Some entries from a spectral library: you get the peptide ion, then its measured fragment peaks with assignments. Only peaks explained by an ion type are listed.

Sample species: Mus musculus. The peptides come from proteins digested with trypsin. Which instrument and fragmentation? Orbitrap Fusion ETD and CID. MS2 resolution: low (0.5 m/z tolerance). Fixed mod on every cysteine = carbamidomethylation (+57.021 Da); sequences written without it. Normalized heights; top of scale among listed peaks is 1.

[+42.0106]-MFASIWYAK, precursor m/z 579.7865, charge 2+
1. 218.21; 0.078 (y2)
2. 321.05; 0.221 (b2)
3. 381.32; 0.404 (y3)
4. 392.19; 0.324 (b3)
5. 393.26; 0.044 (b3+i)
6. 461.16; 0.299 (b4-18)
7. 479.19; 0.167 (b4)
8. 484.47; 0.119 (y8-18^2)
9. 493.29; 1.000 (y8^2)
10. 567.32; 0.520 (y4)
11. 570.95; 0.733 (p-18^2)
12. 592.32; 0.102 (b5)
13. 680.44; 0.200 (y5)
14. 681.54; 0.052 (y5+i)
15. 767.49; 0.602 (y6)
16. 768.51; 0.119 (y6+i)
17. 778.34; 0.408 (b6)
18. 779.41; 0.076 (b6+i)
19. 838.49; 0.259 (y7)
20. 839.55; 0.123 (y7+i)
21. 941.49; 0.135 (b7)
22. 985.56; 0.158 (y8)
23. 986.42; 0.055 (y8+i)
24. 1012.48; 0.207 (b8)
25. 1013.50; 0.048 (b8+i)
Probability: 0.99

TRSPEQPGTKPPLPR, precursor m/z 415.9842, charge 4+
1. 258.19; 0.023 (b2)
2. 321.73; 0.249 (y9^3)
3. 341.43; 0.104 (b6-18^2)
4. 350.31; 0.635 (b6^2)
5. 389.75; 0.176 (b7-18^2)
6. 407.55; 0.195 (y11^3)
7. 482.05; 1.000 (y9^2)
8. 571.35; 0.039 (b5)
9. 572.22; 0.015 (b5+i)
10. 699.41; 0.047 (b6)
11. 700.45; 0.015 (b6+i)
Probability: 0.98

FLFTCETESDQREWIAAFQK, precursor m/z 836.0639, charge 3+
1. 261.11; 0.049 (b2)
2. 639.07; 0.110 (y10^2)
3. 739.95; 0.064 (y12^2)
4. 749.56; 0.411 (y18^3 or b12-17^2)
5. 899.46; 0.082 (b7)
6. 919.68; 0.144 (y15^2)
7. 972.00; 0.052 (b15^2)
8. 999.71; 0.275 (y16^2)
9. 1007.64; 0.068 (b16^2)
10. 1050.17; 0.531 (y17^2)
11. 1123.73; 1.000 (y18^2)
Probability: 0.99